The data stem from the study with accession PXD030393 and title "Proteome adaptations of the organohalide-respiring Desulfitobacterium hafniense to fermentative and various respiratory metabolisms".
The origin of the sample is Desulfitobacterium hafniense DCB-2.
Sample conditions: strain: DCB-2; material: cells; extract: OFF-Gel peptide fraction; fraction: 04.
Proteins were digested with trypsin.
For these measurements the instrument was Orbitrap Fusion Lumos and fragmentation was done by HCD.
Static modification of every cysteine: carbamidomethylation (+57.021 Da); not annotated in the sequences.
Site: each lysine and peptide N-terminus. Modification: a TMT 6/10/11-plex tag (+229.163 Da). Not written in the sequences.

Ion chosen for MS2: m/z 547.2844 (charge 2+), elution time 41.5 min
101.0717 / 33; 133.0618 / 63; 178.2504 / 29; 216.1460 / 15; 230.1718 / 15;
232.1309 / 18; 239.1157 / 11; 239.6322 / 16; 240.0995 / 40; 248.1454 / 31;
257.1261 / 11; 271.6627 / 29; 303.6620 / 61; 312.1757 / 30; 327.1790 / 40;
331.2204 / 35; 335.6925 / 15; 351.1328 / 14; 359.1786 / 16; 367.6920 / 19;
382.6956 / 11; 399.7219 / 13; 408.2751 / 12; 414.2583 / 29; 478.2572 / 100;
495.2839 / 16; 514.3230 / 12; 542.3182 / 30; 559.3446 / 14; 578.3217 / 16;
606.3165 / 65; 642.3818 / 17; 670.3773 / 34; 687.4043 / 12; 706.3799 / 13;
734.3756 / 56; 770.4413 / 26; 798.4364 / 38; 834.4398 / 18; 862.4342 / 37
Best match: TM[Oxidation]QQQVN
Assignment confidence: firm
Modifications: oxidation on M2
Elemental formula: C41[13C]4H77N12[15N]O16S
Calculated monoisotopic mass: 1092.5436 Da
Error: +9.7 ppm
Explained intensity: 54%
Bond coverage: 6 of 6
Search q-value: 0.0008
Taxon: Desulfitobacterium hafniense
Order not fixed by the main ion series: none
Fragment assignments: 133.06 (y1), 232.13 (y2), 331.22 (b1), 478.26 (b2), 606.32 (b3), 734.38 (b4), 862.43 (b5), 414.26 (b2-CH4SO), 542.32 (b3-CH4SO), 670.38 (b4-CH4SO), 798.44 (b5-CH4SO), 578.32 (a3), 706.38 (a4), 834.44 (a5), 101.07 (Q immonium), 230.17 (tag ion)